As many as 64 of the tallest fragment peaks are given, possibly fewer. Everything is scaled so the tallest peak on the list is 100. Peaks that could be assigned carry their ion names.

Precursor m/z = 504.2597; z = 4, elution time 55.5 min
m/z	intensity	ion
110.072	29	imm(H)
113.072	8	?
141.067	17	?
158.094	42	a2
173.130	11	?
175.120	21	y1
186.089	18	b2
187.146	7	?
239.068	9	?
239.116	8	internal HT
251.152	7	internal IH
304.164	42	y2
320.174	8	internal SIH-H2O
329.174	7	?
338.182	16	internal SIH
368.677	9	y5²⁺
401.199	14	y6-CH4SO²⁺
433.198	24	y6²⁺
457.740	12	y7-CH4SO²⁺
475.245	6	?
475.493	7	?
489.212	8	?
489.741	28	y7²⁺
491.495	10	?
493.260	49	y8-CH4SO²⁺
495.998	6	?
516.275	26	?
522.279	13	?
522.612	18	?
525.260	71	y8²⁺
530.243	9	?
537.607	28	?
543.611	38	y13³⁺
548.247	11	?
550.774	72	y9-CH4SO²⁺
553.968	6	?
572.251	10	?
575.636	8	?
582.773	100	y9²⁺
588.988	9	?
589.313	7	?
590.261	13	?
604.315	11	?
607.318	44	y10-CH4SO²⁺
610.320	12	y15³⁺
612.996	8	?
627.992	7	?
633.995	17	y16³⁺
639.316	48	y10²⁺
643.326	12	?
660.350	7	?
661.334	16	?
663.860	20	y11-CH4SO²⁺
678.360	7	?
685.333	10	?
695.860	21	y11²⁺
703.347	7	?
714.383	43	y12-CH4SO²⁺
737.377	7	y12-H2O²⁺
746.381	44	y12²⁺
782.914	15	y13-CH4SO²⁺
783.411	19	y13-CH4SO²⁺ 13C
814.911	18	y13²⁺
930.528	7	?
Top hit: NASIHTLLDALERM(ox)EER
Assignment confidence: 99%
Other candidates: none
Mods: oxidation on M14 | Error: +7.3 ppm | Bond coverage: 13 of 16 | Taxon: Homo sapiens | Neutral mass: 2013.010 Da

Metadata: Taxonomy: Homo sapiens. The proteins had been digested by trypsin. Ions fragmented via HCD.